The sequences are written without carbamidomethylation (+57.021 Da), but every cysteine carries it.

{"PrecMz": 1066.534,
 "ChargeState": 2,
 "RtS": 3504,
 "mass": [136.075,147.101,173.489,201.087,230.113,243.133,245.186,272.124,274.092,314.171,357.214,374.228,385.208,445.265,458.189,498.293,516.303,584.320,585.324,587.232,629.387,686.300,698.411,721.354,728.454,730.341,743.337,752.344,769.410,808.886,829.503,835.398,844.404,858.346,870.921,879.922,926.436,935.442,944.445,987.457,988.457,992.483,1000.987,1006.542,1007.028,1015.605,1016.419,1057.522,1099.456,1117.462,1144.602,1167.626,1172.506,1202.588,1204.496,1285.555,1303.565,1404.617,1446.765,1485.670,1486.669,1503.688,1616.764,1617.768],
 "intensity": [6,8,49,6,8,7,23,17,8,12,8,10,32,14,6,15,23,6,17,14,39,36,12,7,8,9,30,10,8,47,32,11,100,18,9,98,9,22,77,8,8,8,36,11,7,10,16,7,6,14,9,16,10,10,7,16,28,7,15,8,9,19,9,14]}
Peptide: VQDDEVGDGTTSVTVLAAELL
Certainty: 99%
Alternatives: none in contention
Matched intensity: 41%
Bond coverage: 14 of 20
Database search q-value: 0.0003
Source protein: T-complex protein 1 subunit beta (CCT2, P78371)
Protein positions: 90-110
Protein's organism: Homo sapiens
Measured neutral mass: 2131.053 Da
Order taken from the database: V1-D4, G7-D8, G9-T10
Peak assignments: 245.186 is y2, 272.124 is internal VGD, 314.171 is internal AEL, 374.228 is y3, 385.208 is internal LAAE, 445.265 is y4, 458.189 is b4, 498.293 is y5-H2O, 516.303 is y5, 587.232 is b5, 629.387 is y6, 686.300 is b6, 728.454 is y7, 829.503 is y8, 858.346 is b8, 1015.605 is y10, 1016.419 is b10, 1057.522 is prec-H2O²⁺, 1099.456 is b11-H2O, 1117.462 is b11, 1204.496 is b12, 1285.555 is b13-H2O, 1303.565 is b13, 1404.617 is b14, 1446.765 is y15, 1485.670 is b15-H2O, 1486.669 is b15-NH3, 1503.688 is b15, 1616.764 is b16, 1617.768 is b16+i

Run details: The analysed material came from Homo sapiens. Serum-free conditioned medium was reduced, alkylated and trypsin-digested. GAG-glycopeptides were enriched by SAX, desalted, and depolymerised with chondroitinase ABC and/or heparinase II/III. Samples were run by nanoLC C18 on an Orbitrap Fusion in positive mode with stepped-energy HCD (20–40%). Conditions of this sample: strain: SH-SY5Y; material: conditioned culture medium (secretome); genotype: wild type; medium: serum-free RPMI. The protein sample was treated with trypsin for digestion. Run on Orbitrap Fusion, fragmented with HCD.